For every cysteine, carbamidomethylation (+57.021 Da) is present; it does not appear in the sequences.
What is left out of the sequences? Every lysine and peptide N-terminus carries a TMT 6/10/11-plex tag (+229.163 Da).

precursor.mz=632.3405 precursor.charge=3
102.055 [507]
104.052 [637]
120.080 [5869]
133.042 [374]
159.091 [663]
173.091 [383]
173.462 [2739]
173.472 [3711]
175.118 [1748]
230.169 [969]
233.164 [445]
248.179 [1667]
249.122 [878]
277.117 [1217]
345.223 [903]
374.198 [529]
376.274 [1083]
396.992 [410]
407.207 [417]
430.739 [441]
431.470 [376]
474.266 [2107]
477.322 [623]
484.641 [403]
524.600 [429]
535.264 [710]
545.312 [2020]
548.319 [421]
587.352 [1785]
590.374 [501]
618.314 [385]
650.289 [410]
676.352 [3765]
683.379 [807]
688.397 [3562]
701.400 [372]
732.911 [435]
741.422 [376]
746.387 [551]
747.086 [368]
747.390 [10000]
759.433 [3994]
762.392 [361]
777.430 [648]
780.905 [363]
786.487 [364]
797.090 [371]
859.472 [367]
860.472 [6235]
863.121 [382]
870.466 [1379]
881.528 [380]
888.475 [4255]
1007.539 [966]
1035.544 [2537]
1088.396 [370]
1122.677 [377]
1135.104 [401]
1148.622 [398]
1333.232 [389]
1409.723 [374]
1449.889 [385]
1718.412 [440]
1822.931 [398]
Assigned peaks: {"102.055": "imm. E", "104.052": "imm. M", "120.080": "imm. F", "173.091": "internal AT", "175.118": "y(1)+", "230.169": "intact tag", "249.122": "internal FE-CO", "277.117": "internal FE", "345.223": "y(3)+", "474.266": "y(4)+", "545.312": "b(3)+", "587.352": "y(5)+", "676.352": "b(4)+", "688.397": "y(6)+", "741.422": "y(7)-H2O+", "747.390": "b(5)+", "759.433": "y(7)+", "860.472": "b(6)+", "870.466": "y(8)-H2O+", "888.475": "y(8)+", "1007.539": "b(7)+", "1035.544": "y(9)+", "1148.622": "y(10)+"}
Best match: ESVMALFEATLEAVR
Confidence in the match: 0.99
PTMs: only the fixed ones
Chemical formula: C81[13C]4H140N19[15N]O26S
Calculated mass: 1894.0073 Da
Precursor mass error: -4.0 ppm
Share of listed intensity explained: 69%
Backbone bonds with an ion: 11 of 14
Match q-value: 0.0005
Neutral mass: 1894.000 Da
Residues the ladder does not order: E1-V3, A13-V14

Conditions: The specimen is from Thermochaetoides thermophila. The sample: strain: CGMCC 3.17990; material: mycelium; medium: CCM medium; time: 3 days growth; temperature: 30, 50 and 55 °C mixed in one TMT set; fraction: 14. Proteins were cut into peptides with trypsin. The instrument was Q Exactive Plus, and the fragmentation method was HCD.